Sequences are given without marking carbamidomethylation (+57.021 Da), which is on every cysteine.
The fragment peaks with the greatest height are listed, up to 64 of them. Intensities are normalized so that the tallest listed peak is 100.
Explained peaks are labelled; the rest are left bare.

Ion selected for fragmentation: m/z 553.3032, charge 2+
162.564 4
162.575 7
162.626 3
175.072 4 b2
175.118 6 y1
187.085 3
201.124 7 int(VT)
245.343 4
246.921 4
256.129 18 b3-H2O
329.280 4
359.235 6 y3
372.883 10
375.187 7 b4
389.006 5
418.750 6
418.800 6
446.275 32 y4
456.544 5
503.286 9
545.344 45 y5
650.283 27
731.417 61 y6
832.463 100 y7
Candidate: SSVTWVSLAR
ID confidence: 0.99
Other possibilities: none
Chemical formula: C49H80N14O15 | Theoretical neutral mass: 1104.5928 Da | Share of listed intensity explained: 75% | Bonds covered: 7 of 9 | Order taken from the database: L8-A9

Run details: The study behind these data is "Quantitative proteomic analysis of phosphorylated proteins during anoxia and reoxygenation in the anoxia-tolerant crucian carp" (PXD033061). Taxon: Carassius carassius. Experimental condition: material: brain; extract: phosphopeptides (TiO2 enrichment). Protease: trypsin. Instrument for these spectra: Q Exactive.